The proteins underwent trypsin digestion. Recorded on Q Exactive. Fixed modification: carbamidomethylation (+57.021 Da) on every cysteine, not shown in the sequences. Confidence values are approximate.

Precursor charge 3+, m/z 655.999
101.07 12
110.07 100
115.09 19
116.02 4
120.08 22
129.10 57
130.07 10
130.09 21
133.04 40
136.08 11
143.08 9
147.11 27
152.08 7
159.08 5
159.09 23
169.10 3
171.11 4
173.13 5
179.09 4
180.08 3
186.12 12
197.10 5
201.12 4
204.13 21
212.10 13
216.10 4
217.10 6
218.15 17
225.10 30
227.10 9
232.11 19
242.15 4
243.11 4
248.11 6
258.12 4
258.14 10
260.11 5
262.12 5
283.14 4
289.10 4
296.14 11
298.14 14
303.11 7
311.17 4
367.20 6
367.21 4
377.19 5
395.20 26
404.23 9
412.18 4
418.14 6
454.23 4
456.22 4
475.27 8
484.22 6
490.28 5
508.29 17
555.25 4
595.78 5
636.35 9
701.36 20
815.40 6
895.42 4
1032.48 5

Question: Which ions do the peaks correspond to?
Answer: 147.11 -> y1 +K; 218.15 -> y2 +A; 404.23 -> y3 +W; 475.27 -> y4 +A; 701.36 -> y6 +PE; 815.40 -> y7 +N; 225.10 -> b2 +HS; 296.14 -> b3 +A; 395.20 -> b4 +V; 508.29 -> b5 +L; 636.35 -> b6 +Q; 129.10 -> y1-H2O; 130.09 -> y1-NH3; 201.12 -> y2-NH3; 377.19 -> b4-H2O; 490.28 -> b5-H2O; 197.10 -> a2; 367.21 -> a4; 159.08 -> int SA; 171.11 -> int AV; 186.12 -> int GK; 212.10 -> int NP; 216.10 -> int NT; 227.10 -> int PE; 242.15 -> int LQ; 243.11 -> int QN; 258.12 -> int AW; 258.14 -> int SAV; 298.14 -> int PEA; 412.18 -> int NPEA; 484.22 -> int PEAW; 555.25 -> int PEAWA; 101.07 -> Imm-Q; 110.07 -> Imm-H; 159.09 -> Imm-W

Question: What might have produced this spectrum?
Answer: HSAVLQNTDGKNPEAWAK, 99%

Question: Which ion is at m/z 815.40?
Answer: The signal at m/z 815.40 is annotated y7: the last 7 residues (NPEAWAK), charge 1+.